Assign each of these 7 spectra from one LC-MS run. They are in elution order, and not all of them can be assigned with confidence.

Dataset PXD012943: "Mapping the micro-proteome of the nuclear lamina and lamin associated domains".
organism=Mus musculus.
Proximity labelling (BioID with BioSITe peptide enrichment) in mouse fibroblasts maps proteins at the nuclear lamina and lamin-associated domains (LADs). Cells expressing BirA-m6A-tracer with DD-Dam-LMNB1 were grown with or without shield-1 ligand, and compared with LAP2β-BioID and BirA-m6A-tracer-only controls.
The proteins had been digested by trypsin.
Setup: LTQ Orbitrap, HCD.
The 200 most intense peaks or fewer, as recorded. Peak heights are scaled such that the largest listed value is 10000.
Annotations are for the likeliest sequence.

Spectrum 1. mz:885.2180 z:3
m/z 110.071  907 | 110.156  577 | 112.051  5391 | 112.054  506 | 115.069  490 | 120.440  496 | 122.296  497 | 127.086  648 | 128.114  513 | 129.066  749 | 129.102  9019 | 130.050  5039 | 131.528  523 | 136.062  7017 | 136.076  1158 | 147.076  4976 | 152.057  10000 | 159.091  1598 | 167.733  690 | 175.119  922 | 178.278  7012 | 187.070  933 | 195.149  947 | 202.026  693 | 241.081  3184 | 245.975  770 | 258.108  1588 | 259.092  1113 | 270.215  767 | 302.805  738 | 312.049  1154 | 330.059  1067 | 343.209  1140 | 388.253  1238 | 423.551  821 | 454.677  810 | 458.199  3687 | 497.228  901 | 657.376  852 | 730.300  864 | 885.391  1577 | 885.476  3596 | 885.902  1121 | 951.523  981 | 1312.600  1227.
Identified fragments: no assignments
Best match: unidentified

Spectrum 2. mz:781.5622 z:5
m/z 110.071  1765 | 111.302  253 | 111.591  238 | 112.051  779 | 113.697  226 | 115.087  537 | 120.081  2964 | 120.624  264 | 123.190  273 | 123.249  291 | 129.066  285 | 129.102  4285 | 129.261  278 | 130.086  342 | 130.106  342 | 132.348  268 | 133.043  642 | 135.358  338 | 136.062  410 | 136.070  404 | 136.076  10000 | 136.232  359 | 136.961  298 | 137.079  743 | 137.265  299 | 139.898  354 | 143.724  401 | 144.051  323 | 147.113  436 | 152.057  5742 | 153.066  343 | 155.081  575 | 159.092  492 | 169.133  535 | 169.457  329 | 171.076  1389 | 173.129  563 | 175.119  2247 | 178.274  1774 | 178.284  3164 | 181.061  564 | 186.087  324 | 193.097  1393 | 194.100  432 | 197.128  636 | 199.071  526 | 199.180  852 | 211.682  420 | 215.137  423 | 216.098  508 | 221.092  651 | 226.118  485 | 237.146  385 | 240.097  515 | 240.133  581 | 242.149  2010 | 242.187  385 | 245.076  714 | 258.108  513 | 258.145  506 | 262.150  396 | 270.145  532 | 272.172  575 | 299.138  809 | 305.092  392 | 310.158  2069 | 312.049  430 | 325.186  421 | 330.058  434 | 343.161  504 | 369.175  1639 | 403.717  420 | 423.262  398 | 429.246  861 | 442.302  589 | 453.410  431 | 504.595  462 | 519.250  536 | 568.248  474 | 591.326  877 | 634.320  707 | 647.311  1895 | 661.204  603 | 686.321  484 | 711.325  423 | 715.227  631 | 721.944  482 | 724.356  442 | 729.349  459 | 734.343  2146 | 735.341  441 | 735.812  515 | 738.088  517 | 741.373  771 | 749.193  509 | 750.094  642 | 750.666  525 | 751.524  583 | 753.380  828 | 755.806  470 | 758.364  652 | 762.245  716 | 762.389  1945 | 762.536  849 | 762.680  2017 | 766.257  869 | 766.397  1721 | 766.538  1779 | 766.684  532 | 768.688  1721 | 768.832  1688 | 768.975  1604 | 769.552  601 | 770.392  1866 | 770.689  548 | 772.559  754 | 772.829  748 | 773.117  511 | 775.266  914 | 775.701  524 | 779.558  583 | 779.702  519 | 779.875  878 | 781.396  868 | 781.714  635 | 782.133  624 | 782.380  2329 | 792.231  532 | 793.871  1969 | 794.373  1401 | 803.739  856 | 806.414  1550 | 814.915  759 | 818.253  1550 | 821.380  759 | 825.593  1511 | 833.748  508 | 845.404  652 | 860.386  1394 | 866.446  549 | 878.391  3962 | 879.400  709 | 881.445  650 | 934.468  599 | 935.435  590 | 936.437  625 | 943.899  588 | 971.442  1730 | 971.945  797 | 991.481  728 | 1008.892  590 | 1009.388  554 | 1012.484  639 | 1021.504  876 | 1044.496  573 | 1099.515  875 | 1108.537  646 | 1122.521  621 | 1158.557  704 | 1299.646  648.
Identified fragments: no assignments
Best match: unidentified

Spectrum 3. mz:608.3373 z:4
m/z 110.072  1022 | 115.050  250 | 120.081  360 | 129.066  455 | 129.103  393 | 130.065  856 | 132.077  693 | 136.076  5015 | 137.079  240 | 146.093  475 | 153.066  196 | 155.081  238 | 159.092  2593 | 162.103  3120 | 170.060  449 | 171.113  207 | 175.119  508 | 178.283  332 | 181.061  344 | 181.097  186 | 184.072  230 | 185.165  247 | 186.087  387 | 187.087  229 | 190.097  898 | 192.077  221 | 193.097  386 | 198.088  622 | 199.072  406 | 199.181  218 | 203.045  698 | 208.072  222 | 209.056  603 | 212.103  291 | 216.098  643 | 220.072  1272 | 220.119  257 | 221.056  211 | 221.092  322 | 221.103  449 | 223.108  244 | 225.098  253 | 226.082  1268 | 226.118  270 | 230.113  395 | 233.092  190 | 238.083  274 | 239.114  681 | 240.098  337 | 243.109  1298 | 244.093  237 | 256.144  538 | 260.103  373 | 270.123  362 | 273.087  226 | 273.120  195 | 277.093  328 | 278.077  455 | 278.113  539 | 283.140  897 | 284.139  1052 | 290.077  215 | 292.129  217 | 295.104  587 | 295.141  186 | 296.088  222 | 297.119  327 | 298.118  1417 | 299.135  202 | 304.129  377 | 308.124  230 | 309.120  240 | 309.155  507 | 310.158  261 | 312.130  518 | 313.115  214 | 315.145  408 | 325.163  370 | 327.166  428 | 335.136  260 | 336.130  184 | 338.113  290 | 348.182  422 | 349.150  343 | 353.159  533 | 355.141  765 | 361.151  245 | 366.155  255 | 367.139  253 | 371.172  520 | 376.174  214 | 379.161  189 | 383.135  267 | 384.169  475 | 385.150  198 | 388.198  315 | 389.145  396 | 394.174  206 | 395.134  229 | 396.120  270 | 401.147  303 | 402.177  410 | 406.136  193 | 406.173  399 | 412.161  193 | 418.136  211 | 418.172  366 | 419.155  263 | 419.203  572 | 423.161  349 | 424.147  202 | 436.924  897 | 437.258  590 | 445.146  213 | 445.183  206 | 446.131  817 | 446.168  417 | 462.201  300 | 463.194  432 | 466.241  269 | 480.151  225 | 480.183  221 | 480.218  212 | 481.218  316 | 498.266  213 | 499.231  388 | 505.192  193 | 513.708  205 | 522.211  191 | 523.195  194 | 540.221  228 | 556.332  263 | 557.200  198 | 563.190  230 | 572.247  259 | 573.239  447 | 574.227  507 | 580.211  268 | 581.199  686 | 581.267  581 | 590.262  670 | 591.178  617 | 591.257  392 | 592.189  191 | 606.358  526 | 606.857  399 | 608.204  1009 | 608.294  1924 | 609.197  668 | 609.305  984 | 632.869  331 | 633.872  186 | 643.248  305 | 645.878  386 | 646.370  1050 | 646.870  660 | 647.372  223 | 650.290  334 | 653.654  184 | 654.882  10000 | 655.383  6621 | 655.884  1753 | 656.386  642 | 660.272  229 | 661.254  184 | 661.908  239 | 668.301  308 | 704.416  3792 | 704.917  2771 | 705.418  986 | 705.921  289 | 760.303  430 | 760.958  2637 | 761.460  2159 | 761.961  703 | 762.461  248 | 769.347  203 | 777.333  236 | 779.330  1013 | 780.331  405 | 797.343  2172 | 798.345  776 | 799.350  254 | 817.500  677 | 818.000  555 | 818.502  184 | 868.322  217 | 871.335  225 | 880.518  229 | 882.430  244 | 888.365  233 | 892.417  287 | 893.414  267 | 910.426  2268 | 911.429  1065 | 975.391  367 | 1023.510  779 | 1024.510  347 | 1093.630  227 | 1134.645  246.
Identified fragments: no assignments
Best match: unidentified

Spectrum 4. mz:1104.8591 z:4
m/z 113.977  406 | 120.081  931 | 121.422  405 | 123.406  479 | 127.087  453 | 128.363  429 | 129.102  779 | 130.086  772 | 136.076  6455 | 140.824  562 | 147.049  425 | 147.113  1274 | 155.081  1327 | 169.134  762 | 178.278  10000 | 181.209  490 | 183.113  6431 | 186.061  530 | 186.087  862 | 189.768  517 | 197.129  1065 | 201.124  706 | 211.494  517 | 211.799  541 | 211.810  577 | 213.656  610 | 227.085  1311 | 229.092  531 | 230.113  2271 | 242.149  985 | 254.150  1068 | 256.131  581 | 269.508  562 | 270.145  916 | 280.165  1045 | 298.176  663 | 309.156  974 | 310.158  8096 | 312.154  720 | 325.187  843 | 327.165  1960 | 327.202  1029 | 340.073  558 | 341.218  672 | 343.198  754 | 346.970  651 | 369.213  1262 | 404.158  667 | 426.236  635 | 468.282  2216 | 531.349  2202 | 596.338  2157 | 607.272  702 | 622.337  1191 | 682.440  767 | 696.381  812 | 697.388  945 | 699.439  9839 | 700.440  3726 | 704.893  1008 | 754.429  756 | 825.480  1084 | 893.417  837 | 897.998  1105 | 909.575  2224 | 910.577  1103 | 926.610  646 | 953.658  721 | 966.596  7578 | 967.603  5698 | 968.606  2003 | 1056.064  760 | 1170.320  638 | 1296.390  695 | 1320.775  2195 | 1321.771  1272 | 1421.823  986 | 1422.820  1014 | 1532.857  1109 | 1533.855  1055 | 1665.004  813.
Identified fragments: no assignments
Best match: unknown

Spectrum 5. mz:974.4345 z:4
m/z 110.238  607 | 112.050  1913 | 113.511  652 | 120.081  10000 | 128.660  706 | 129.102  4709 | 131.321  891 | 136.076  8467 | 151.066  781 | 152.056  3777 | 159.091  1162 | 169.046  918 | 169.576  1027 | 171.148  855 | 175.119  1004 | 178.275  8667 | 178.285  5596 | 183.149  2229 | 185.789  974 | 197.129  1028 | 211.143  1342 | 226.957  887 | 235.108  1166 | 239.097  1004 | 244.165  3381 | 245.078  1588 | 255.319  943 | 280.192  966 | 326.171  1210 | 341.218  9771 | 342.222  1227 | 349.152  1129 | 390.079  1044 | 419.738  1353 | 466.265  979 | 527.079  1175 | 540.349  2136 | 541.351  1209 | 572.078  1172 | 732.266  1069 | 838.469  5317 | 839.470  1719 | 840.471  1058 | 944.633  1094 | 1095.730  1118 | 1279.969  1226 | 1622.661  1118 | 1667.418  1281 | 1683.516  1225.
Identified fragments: no assignments
Best match: no confident match

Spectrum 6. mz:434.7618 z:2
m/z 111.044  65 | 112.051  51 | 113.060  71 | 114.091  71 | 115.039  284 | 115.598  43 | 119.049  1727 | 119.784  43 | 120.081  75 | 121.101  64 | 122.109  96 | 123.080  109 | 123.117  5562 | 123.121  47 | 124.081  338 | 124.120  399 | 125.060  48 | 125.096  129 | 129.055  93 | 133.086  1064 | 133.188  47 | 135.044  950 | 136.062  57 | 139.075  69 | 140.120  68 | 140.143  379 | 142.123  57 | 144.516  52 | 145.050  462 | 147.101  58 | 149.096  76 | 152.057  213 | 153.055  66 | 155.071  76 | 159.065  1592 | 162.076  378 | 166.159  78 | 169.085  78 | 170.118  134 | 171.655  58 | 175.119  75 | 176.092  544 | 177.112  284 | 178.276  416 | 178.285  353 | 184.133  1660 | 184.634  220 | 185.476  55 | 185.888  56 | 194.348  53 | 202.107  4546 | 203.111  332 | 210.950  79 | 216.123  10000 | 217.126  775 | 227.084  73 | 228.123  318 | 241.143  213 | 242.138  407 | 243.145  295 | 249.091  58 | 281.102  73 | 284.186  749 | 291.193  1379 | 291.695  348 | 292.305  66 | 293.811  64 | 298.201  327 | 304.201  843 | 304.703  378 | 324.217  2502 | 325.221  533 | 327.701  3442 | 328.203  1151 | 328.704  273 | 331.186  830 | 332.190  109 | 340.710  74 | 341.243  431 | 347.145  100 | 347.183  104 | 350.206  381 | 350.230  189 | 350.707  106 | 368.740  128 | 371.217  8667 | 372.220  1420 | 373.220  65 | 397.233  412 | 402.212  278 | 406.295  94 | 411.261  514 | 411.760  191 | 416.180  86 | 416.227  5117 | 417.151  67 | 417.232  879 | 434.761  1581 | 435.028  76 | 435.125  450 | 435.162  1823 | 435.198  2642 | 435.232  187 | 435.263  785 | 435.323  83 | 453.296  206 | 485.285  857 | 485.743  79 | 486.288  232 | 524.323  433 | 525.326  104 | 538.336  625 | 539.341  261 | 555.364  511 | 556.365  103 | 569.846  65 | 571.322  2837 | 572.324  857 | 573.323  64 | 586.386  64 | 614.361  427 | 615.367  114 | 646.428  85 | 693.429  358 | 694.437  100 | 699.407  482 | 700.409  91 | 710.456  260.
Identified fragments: no assignments
Best match: no peptide assigned

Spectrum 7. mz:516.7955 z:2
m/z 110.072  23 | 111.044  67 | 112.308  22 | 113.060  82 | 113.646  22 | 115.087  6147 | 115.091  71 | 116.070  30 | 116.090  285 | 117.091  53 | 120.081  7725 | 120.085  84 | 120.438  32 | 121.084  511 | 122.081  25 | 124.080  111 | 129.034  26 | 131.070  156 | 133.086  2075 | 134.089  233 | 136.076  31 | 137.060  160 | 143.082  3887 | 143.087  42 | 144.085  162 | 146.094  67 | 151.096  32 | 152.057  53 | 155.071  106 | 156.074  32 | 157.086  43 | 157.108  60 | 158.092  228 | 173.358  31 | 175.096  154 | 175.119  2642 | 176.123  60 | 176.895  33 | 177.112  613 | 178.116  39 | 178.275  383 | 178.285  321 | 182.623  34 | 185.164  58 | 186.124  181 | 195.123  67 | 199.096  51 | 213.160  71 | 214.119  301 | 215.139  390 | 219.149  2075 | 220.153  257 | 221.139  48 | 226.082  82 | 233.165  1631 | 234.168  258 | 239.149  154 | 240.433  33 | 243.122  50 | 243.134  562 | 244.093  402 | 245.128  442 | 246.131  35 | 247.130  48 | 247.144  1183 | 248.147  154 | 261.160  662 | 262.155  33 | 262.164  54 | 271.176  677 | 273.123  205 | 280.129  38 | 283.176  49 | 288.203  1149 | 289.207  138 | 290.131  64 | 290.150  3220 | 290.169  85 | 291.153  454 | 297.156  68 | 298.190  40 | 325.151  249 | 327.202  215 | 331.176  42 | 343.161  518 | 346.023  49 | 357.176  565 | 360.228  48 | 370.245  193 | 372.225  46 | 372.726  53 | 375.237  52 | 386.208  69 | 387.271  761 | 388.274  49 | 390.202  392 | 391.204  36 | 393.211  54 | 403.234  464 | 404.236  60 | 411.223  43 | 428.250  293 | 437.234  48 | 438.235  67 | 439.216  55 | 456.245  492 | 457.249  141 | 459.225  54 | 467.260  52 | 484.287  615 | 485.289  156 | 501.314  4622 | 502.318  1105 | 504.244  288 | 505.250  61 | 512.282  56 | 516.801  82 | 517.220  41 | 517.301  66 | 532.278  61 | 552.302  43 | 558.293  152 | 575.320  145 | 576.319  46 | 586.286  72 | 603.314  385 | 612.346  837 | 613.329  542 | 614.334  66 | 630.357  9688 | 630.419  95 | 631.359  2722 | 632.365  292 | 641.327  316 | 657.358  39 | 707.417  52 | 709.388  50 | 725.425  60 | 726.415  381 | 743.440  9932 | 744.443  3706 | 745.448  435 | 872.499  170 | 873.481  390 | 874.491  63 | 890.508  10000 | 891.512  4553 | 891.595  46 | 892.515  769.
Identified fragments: no assignments
Best match: unknown